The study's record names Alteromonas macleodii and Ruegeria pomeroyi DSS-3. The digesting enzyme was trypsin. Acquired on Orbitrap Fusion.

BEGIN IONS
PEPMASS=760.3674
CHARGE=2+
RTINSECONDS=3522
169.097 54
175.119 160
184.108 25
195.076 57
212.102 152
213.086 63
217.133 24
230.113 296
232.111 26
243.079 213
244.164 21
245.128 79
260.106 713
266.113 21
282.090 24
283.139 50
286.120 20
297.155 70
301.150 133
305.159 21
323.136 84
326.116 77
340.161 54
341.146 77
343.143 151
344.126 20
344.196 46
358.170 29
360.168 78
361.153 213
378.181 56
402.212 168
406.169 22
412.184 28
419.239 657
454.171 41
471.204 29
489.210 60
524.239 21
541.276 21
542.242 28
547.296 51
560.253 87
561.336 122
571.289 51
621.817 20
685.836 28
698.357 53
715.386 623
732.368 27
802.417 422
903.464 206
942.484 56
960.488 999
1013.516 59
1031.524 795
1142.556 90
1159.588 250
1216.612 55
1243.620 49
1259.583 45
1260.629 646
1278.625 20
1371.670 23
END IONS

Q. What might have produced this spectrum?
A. MQTQAGTSPAQPFR (99%)

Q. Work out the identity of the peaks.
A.
m/z 169.10: int. PA
m/z 175.12: y1
m/z 212.10: int. QT-H2O
m/z 217.13: int. PF-CO
m/z 230.11: int. QT
m/z 232.11: a2
m/z 243.08: b2-NH3
m/z 245.13: int. PF
m/z 260.11: b2
m/z 283.14: int. TQA-H2O
m/z 297.16: int. PAQ
m/z 301.15: int. TQA
m/z 305.16: y2-NH3
m/z 340.16: int. QTQ-H2O
m/z 343.14: b3-H2O
m/z 344.13: b3-NH3
m/z 358.17: int. QTQ
m/z 361.15: b3
m/z 402.21: y3-NH3
m/z 419.24: y3
m/z 471.20: b4-H2O
m/z 489.21: b4
m/z 541.28: int. PAQPF
m/z 542.24: b5-H2O
m/z 547.30: y4
m/z 560.25: b5
m/z 571.29: y11-H2O++
m/z 621.82: y12-H2O++
m/z 685.84: y13-H2O++
m/z 698.36: y6-NH3
m/z 715.39: y6
m/z 802.42: y7
m/z 903.46: y8
m/z 942.48: y9-H2O
m/z 960.49: y9
m/z 1013.52: y10-H2O
m/z 1031.52: y10
m/z 1142.56: y11-NH3
m/z 1159.59: y11
m/z 1260.63: y12
m/z 1371.67: y13-NH3